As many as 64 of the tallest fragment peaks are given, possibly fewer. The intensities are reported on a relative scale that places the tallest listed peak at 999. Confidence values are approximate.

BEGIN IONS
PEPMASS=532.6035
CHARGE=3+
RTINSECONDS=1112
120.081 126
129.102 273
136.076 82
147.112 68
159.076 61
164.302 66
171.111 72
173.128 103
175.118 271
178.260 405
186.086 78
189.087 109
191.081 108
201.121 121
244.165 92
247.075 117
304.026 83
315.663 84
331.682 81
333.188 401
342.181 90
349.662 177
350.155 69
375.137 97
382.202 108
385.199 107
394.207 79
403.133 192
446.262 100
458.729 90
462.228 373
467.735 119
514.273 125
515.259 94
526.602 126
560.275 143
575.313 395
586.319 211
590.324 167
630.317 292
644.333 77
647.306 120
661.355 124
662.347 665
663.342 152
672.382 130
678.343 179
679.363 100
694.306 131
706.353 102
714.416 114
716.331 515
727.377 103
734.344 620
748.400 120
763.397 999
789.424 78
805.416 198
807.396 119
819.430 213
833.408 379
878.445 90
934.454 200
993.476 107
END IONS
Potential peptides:
1) SRTASGSSVTSLEGTR - 99%
Precursor mass error: -1.5 ppm; Share of listed intensity explained: 54%; Bonds covered: 9 of 15; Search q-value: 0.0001; Protein: Protein NDRG1 (Ndrg1, Q62433); Location: 326-341; Species: Mus musculus
Matched peaks: 763.397 -> y7, 662.347 -> y6, 734.344 -> b8, 716.331 -> b8-H2O, 333.188 -> y3, 575.313 -> y5, 833.408 -> b9, 462.228 -> y4, 175.118 -> y1, 934.454 -> b10, 805.416 -> a9, 560.275 -> b6, 526.602 -> p-H2O(3+), 201.121 -> int VT, 647.306 -> b7, 467.735 -> b10(2+), 189.087 -> int TS, 382.202 -> y7(2+), 173.128 -> int VT-CO, 458.729 -> b10-H2O(2+), 331.682 -> y6(2+), 644.333 -> y6-H2O, 159.076 -> int AS

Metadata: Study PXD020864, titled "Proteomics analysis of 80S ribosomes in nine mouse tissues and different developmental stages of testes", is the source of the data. Derived from Mus musculus. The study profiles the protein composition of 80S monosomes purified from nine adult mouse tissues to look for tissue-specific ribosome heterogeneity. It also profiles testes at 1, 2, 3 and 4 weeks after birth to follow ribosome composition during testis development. Conditions of this sample: material: brain; time: adult; extract: 80S ribosome (monosome) proteins. Proteins were digested with trypsin. Instrument = Orbitrap Fusion Lumos; fragmentation = HCD.